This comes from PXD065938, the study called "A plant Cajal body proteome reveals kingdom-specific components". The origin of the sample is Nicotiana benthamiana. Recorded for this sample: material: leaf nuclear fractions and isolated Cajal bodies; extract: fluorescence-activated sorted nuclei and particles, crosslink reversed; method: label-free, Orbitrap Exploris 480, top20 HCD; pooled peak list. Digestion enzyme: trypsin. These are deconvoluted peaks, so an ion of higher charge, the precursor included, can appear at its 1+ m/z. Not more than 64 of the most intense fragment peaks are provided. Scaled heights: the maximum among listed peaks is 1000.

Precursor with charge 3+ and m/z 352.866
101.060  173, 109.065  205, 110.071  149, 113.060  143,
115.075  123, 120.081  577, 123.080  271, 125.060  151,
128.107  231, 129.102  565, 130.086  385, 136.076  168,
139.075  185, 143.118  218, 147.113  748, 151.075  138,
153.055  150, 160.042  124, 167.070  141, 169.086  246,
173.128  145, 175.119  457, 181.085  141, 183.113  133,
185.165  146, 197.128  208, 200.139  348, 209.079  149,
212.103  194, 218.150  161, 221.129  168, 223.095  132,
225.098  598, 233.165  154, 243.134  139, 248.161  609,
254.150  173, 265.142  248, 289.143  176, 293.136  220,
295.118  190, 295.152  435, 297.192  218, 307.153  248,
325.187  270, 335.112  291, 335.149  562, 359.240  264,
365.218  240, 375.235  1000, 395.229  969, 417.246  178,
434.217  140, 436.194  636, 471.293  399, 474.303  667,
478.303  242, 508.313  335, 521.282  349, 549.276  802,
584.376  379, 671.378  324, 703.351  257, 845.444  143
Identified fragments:
  147.113 y1
  248.161 y2
  395.229 y3
  508.313 y4
  225.098 b2
  436.194 b5
  549.276 b6
  129.102 y1-H2O
  130.086 y1-NH3
  181.085 b4-H2O++
  521.282 a6
  212.103 int(PGG)
  325.187 int(PGGL)
  110.071 imm H
  120.081 imm F
Best hit: SHPGGLLFTK
Conf.: 0.99
PTMs: none
Molecular formula: C49H77N13O13
Calculated mass: 1055.5764 Da
Bond coverage: 6 of 9
Measured neutral mass: 1055.576 Da